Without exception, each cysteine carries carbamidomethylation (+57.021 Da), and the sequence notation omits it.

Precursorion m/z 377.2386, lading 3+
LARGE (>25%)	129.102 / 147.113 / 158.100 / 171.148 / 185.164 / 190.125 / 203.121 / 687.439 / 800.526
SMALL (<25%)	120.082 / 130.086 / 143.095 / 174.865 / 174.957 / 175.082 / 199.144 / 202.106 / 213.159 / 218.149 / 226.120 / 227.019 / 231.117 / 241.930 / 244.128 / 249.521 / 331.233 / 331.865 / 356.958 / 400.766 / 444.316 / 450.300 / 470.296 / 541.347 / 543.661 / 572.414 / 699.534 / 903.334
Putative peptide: MVVLDKLLAK
P(correct): 99%
Precursor error: -0.1 ppm
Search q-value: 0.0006
Protein: SWI/SNF-related matrix-associated actin-dependent regulator of chromatin subfamily A member 1 (SMARCA1, P28370)
Residues: 488-497
What each peak is: 147.113 y1; 218.149 y2; 331.233 y3; 444.316 y4; 572.414 y5; 687.439 y6; 800.526 y7; 400.766 y7++; 450.300 y8++; 231.117 b2; 129.102 y1-H2O; 130.086 y1-NH3; 203.121 a2; 171.148 internal VV-CO; 185.164 internal VL-CO; 199.144 internal VV; 213.159 internal VL; 244.128 internal DK; 470.296 internal LDKL

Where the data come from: The analysed material came from Homo sapiens. Protein digestion was performed with trypsin. Setup: Orbitrap Exploris 480, HCD.